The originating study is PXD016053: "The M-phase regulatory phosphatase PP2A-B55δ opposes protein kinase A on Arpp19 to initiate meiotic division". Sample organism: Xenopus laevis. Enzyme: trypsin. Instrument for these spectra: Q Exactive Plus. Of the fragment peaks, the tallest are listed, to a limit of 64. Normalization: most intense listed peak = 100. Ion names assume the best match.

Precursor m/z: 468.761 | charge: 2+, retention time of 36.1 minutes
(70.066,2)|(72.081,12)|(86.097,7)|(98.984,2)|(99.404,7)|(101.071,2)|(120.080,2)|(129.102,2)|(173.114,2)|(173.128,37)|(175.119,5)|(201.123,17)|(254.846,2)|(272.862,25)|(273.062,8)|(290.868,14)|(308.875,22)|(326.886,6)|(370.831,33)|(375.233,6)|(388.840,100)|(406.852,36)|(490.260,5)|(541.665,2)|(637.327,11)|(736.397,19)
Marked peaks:
immonium V 72.081
immonium L/I 86.097
immonium F 120.080
a2 173.128
y1 175.119
b2 201.123
y3 375.233
y4 490.260
y5 637.327
y6 736.397
Assignment: TVVFDSIR
Est. probability: 0.99
Molecular formula: C42H69N11O13 | Theoretical neutral mass: 935.5076 Da | Bonds covered: 5 of 7 | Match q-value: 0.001